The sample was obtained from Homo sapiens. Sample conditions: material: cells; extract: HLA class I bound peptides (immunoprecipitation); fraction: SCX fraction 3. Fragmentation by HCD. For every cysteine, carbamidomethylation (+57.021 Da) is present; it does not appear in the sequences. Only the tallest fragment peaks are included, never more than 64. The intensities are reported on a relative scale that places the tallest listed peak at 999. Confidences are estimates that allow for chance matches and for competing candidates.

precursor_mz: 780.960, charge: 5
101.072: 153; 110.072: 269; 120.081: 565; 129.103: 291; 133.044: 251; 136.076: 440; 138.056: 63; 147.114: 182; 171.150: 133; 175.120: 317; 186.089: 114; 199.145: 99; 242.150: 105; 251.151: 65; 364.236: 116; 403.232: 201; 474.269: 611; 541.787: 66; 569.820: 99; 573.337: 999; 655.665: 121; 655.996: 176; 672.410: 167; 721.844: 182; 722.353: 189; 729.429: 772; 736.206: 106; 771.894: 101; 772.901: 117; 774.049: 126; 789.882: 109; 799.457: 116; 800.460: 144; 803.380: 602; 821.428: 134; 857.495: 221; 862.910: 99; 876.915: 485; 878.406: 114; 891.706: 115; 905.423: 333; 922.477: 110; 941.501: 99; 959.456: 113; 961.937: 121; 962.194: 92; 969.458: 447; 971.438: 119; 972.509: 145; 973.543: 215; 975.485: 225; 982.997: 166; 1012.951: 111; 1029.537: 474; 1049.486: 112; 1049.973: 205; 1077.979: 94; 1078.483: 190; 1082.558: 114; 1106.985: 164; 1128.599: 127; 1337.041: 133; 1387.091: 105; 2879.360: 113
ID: KLVHDMNHPPSGEYFGQCGGCGEDVVGDGAGVVALDR at M+1 (0.90)
Mods: only the fixed ones | Formula: C164H251N49O56S3 | Protein: Thyroid receptor-interacting protein 6 (TRIP6, Q15654) | Location: 262-298 | Taxon: Homo sapiens | Order not shown by the fragments: K1-H8, P9-E13, G20-D24, L35-D36
Annotation: y1 +R = 175.120, y3 +LD = 403.232, y4 +A = 474.269, y5 +V = 573.337, y6 +V = 672.410, y7 +G = 729.429, y8 +A = 800.460, y9 +G = 857.495, y10 +D = 972.509, y11 +G = 1029.537, y12 +V = 1128.599, b8 = 975.485, b13²⁺ = 721.844, b14²⁺ +Y = 803.380, b15²⁺ +F = 876.915, b16²⁺ +G = 905.423, b17²⁺ +Q = 969.458, b18²⁺ +C = 1049.486, b19²⁺ +G = 1077.979, b24²⁺ = 1337.041, b24³⁺ = 891.706, internal VV-CO = 171.150, internal GQ = 186.089, internal VV = 199.145, imm Q = 101.072, imm H = 110.072, imm F = 120.081, imm C(cam) = 133.044, imm Y = 136.076, b19²⁺+i = 1078.483